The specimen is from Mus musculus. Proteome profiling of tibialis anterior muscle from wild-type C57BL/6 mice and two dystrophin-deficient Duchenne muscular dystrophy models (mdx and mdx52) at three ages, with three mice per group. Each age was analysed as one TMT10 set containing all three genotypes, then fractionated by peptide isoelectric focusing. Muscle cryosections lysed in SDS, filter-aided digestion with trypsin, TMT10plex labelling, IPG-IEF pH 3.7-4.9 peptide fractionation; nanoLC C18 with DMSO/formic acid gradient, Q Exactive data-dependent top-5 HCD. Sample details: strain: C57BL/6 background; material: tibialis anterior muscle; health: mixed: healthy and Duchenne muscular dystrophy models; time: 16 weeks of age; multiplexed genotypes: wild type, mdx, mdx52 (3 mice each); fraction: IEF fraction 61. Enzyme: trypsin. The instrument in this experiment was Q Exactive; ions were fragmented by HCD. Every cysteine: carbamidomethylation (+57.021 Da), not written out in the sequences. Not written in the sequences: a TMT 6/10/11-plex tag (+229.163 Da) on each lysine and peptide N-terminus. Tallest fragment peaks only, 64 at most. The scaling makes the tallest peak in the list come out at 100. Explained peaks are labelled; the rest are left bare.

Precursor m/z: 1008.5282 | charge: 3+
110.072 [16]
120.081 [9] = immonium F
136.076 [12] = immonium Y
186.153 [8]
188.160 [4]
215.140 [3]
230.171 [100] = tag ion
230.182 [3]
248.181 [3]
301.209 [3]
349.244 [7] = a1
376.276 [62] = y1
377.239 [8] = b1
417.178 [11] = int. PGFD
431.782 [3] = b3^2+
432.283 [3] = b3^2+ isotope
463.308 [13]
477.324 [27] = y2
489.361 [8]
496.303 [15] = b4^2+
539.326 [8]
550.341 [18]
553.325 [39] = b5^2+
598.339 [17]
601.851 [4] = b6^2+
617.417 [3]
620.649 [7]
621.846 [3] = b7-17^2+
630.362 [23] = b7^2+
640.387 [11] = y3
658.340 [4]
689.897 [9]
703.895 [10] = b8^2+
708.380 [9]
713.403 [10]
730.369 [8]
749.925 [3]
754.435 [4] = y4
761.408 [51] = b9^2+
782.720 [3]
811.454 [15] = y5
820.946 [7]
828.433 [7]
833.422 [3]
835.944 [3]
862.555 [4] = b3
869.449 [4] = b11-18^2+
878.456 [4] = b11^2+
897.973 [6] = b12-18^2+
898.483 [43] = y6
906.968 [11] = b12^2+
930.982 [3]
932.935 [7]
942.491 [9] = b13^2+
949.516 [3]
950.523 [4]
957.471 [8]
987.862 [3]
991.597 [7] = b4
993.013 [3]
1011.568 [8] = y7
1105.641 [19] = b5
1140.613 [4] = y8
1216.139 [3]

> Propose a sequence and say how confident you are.
FQKENPGFDFSGAEISGNYTK
Confidence: secure, 99%

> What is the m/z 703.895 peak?
The peak at m/z 703.895 is assigned to b8^2+, which represents the first 8 residues (FQKENPGF), charge 2+.

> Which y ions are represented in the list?
y1, y2, y3, y4, y5, y6, y7 and y8.